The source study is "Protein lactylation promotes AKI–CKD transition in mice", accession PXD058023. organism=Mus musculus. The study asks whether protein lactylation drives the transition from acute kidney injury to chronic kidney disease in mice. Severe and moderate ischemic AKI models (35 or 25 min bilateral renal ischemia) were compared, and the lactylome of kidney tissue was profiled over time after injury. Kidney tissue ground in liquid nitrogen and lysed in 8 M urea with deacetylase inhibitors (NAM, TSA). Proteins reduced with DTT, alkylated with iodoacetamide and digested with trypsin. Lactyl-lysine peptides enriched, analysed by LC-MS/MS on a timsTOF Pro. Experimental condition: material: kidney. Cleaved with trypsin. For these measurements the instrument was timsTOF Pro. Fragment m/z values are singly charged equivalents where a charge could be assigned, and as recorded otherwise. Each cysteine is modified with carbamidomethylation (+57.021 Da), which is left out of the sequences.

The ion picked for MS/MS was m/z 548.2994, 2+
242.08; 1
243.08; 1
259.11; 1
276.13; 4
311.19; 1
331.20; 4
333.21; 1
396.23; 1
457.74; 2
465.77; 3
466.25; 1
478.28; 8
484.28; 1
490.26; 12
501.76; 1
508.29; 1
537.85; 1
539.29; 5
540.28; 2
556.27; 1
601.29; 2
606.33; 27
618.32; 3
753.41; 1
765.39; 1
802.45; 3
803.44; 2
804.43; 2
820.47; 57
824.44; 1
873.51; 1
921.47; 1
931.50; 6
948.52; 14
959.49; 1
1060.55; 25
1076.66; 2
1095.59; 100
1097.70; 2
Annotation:
mz,ion
259.11,b2-17
276.13,b2
331.20,y3
466.25,y7-17(2+)
478.28,y4
490.26,b3
539.29,precursor-18(2+)
601.29,b4-17
606.33,y5
618.32,b4
765.39,b5
803.44,y6-17
820.47,y6
921.47,b7
931.50,y7-17
948.52,y7
1095.59,precursor
Sequence: FQK(hib)QFGVR, 0.90
Chemical formula: C51H78N14O13 | Theoretical neutral mass: 1094.5873 Da | Precursor mass error: -2.8 ppm | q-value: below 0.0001 | Protein match: Eukaryotic translation initiation factor 3 subunit D (Eif3d, O70194) | Organism: Mus musculus | Observed mass: 1094.584 Da | Stretches of unproven order: G6-V7